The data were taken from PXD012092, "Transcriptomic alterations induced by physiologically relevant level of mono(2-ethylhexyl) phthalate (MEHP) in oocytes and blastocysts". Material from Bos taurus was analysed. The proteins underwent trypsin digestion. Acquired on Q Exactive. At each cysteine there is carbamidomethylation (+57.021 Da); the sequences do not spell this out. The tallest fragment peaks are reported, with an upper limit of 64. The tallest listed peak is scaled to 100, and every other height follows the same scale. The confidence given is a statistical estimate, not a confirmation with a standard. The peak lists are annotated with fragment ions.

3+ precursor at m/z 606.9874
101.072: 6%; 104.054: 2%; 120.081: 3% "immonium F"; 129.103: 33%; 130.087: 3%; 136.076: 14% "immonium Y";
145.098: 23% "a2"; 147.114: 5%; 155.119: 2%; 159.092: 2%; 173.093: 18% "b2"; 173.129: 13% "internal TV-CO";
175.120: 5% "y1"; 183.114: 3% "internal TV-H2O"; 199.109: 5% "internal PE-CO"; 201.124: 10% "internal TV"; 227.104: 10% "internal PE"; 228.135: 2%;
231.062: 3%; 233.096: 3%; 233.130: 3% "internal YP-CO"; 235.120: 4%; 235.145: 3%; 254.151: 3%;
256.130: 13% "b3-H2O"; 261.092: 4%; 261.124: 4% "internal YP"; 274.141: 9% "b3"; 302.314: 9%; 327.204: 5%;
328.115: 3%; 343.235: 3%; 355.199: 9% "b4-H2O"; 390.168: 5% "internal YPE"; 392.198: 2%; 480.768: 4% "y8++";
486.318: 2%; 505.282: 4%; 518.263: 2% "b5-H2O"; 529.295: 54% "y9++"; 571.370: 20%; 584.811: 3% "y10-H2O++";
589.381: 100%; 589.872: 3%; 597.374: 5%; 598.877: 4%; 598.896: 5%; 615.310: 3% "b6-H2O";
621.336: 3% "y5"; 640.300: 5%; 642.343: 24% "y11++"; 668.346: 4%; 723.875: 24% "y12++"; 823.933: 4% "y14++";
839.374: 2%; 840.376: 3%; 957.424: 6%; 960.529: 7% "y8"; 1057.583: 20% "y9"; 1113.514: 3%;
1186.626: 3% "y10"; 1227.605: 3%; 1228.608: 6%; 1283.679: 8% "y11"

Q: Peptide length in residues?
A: 16 amino acid residues.

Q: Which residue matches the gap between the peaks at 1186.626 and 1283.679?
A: The spacing comes out at 97.053. That corresponds to proline (P), residue mass 97.053.

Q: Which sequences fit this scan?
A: TATVYPEPPNKEAFVR (near certain)

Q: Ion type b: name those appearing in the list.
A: b2 and b3.

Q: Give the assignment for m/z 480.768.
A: Ion y8++ is the peak at m/z 480.768: the last 8 residues (PNKEAFVR), charge 2+.